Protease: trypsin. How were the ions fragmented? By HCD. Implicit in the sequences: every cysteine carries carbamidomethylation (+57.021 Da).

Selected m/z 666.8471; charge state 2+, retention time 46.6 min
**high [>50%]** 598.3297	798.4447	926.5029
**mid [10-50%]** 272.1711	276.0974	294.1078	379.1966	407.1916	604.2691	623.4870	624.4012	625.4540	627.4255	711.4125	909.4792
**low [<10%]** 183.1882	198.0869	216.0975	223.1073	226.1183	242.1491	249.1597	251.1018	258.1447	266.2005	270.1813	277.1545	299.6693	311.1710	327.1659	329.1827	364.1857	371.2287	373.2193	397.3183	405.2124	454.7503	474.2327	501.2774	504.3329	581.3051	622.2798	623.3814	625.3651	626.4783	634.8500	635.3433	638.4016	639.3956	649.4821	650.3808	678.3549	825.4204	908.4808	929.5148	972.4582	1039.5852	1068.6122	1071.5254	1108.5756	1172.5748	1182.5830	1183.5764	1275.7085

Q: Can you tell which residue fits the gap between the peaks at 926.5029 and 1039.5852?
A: Taking the difference yields 113.0823, in agreement with leucine or isoleucine (L/I), residue mass 113.0841.

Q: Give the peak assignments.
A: 272.1711 y2 +PR, 373.2193 y3 +T, 501.2774 y4 +Q, 598.3297 y5 +P, 299.6693 y5++, 711.4125 y6 +L, 798.4447 y7 +S, 926.5029 y8 +Q, 1039.5852 y9 +I, 294.1078 b2 +[Carbamyl]-SY, 407.1916 b3 +I, 622.2798 b5 +QS, 581.3051 y5-NH3, 909.4792 y8-NH3, 454.7503 y8-H2O++, 276.0974 b2-H2O, 604.2691 b5-H2O, 379.1966 a3, 198.0869 int. QS-H2O, 216.0975 int. QS, 226.1183 int. PQ, 242.1491 int. IQ, 249.1597 int. YI-CO, 277.1545 int. YI, 311.1710 int. IQS-H2O, 327.1659 int. PQT, 329.1827 int. IQS, 405.2124 int. YIQ

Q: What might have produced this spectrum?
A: [Carbamyl]-SYIQSLPQTPR (confidence 0.99)

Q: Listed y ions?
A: y2, y3, y4, y5, y6, y7, y8 and y9.

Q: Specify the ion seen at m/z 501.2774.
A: At m/z 501.2774: y4, corresponding to the last 4 residues (QTPR), charge 1+.

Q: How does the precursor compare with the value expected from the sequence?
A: The m/z calculates to 666.8490, so the error is -2.8 ppm.